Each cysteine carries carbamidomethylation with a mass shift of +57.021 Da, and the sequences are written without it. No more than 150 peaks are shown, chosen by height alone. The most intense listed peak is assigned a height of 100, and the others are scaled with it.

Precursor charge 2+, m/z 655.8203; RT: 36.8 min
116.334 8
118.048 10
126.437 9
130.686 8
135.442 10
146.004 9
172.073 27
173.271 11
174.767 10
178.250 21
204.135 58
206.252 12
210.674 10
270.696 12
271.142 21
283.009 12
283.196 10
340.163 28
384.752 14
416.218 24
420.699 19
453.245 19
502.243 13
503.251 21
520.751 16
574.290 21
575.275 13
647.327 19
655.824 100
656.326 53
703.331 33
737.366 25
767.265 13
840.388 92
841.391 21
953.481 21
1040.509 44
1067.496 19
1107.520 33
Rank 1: GNVSIHEASPDGK (confidence 0.99)
Formula: C54H87N17O21
Calculated monoisotopic mass: 1309.6262 Da
Explained intensity: 74%
Backbone bonds with an ion: 9 of 12
Protein match: Intermediate filament protein ifa-1 (ifa-1, P90901)
Location: 465-477
Organism: Caenorhabditis elegans
Identified fragments:
172.073 → b(2)
204.135 → y(2)
271.142 → b(3)
340.163 → b(4)-H2O
416.218 → y(4)
420.699 → y(8)++
453.245 → b(5)-H2O
503.251 → y(5)
520.751 → y(10)++
574.290 → y(6)
655.824 → p++
656.326 → p++ iso1
703.331 → y(7)
737.366 → b(7)
840.388 → y(8)
841.391 → y(8) iso1
953.481 → y(9)
1040.509 → y(10)
1107.520 → b(11)

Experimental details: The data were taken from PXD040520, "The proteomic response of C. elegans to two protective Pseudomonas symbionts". The sample was sourced from Caenorhabditis elegans. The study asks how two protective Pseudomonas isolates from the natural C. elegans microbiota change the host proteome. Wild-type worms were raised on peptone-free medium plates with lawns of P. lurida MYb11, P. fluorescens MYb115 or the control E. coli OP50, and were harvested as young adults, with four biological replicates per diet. Protein digestion was performed with trypsin. For these measurements the instrument was Orbitrap Fusion Lumos and fragmentation was done by HCD.